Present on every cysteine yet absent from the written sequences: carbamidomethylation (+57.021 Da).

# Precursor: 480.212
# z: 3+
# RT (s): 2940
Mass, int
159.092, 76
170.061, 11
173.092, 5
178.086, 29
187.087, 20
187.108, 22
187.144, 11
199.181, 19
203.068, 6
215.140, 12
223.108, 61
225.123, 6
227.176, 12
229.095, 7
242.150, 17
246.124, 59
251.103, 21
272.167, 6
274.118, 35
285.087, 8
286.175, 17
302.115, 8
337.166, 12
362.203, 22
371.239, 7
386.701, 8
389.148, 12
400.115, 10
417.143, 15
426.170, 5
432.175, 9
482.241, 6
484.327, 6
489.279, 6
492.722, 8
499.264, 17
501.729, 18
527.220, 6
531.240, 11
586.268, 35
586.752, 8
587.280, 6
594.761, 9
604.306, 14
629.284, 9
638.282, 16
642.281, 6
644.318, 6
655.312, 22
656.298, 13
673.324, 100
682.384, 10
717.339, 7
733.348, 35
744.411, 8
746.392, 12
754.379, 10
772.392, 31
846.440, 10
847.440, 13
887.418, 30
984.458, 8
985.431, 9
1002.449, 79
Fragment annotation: 362.203 (y3+ +NTK), 499.264 (y4+ +H), 673.324 (y6+ +SS), 337.166 (y6++), 772.392 (y7+ +V), 386.701 (y7++), 887.418 (y8+ +D), 1002.449 (y9+ +D), 501.729 (y9++), 594.761 (y10++ +W), 638.282 (y11++ +S), 251.103 (b2+ +YS), 173.092 (y3-NH3++), 482.241 (y4-NH3+), 655.312 (y6-H2O+), 656.298 (y6-NH3+), 754.379 (y7-H2O+), 985.431 (y9-NH3+), 492.722 (y9-H2O++), 629.284 (y11-H2O++), 223.108 (a2+), 187.108 (internal-VS), 246.124 (internal-SW-CO), 274.118 (internal-SW), 302.115 (internal-WD), 389.148 (internal-SWD), 417.143 (internal-WDD), 426.170 (internal-SSHN), 159.092 (imm W)
Assignment: YSWDDVSSHNTK
How sure: 99%
Calculated mass: 1437.6161 Da | From protein: Cytochrome b5 (RvY_13573-1, A0A1D1VSD2) | Organism: Ramazzottius varieornatus | Precursor neutral mass: 1437.614 Da

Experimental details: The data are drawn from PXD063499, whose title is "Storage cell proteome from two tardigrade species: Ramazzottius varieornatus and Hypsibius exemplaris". The study covers Ramazzottius varieornatus and Hypsibius exemplaris. Recorded for this sample: material: storage cells; treatment: starved 48 h. Protease used: trypsin. Precursors were fragmented using HCD; instrument: Orbitrap Exploris 480.